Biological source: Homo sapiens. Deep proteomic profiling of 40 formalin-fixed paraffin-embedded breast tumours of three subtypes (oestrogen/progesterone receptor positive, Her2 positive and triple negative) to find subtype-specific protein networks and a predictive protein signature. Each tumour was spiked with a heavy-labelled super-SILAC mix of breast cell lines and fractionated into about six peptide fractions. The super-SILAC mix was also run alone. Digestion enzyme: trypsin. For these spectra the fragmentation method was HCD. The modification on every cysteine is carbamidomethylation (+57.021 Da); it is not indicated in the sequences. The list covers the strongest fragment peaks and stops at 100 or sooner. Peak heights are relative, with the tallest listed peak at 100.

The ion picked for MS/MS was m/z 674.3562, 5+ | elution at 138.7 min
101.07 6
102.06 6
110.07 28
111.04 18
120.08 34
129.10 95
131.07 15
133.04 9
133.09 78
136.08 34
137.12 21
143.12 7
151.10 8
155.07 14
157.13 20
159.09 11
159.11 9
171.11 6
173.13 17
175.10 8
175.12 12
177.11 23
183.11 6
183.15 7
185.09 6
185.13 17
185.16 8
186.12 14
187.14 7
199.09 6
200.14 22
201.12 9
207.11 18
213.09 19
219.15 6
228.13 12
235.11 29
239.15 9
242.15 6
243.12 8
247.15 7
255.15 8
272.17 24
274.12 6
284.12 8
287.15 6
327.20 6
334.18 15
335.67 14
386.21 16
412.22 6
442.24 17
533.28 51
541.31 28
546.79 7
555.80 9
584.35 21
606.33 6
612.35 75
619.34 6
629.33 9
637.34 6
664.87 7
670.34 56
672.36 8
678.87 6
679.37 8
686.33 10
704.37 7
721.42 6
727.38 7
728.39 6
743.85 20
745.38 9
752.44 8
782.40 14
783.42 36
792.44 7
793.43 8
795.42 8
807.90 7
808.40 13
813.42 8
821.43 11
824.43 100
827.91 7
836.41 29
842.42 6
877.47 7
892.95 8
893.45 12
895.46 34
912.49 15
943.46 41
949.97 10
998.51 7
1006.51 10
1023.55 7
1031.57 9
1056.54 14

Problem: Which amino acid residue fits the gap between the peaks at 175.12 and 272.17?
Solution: The two peaks differ by 97.05; this matches proline (P), residue mass 97.05.

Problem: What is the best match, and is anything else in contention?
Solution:
1) VRGEVAPDAKSFVLNLGKDSNNLCLHFNPR 0.99

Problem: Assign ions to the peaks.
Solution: immonium E (102.06), immonium H (110.07), b2-NH3^2 (120.08), immonium C(cam) (133.04), int(VA-CO) (143.12), int(VA) (171.11), y1 (175.12), int(PD-CO) (185.09), int(GK) (186.12), int(AK) (200.14), int(SF-CO) (207.11), int(PD) (213.09), int(FV-CO) (219.15), int(LN) (228.13), int(SF) (235.11), b2-NH3 (239.15), int(FV) (247.15), y2-NH3 (255.15), y2 (272.17), int(LC) (274.12), int(APD) (284.12), int(VLN) (327.20), int(SFV) (334.18), y5^2 (335.67), y3 (386.21), int(PDAK) (412.22), b4 (442.24), y4 (533.28), b5 (541.31), b11-H2O^2 (546.79), b11^2 (555.80), a6 (584.35), b6 (612.35), b12^2 (629.33), y5 (670.34), b13^2 (678.87), b13^2 M+1 (679.37), y11^2 (686.33), y18^3 (704.37), y12^2 (743.85), y20^3 (782.40), y6 (783.42), b15^2 (792.44), y13^2 (807.90), b8 (824.43), y14^2 (836.41), y15^2 (892.95), y15^2 M+1 (893.45), b9 (895.46), y7 (943.46), y16^2 (949.97), y17^2 (1006.51), b10 (1023.55), y8 (1056.54)